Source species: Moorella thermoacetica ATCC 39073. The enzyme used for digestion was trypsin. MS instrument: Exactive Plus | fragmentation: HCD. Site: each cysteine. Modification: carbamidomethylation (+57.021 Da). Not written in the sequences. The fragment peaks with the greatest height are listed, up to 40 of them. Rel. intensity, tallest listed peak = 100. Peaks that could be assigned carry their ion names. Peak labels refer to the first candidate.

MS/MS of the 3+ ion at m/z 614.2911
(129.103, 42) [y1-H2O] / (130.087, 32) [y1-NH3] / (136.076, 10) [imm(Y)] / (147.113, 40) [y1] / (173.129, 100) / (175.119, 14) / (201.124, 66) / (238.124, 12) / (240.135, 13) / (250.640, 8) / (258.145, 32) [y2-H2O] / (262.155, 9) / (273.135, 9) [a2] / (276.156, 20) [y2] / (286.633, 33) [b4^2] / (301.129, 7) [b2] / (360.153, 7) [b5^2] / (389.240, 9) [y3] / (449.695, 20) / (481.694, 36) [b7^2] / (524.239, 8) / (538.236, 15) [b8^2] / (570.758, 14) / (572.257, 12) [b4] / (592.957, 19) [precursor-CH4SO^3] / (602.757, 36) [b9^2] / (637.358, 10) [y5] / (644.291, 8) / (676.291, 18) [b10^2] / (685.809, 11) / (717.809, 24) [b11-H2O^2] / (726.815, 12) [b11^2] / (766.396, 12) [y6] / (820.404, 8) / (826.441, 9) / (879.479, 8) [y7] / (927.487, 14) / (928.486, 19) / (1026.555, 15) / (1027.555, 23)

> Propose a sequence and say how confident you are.
HYRDM[Oxidation]QDIEFTIEK
Match probability: 0.99

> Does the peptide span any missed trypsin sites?
Uncut after R3; total 1.

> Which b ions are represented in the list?
b2, b4, b5, b7, b8, b9, b10 and b11.

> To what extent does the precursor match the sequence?
Calculated m/z 614.2893 implies an error of +2.9 ppm.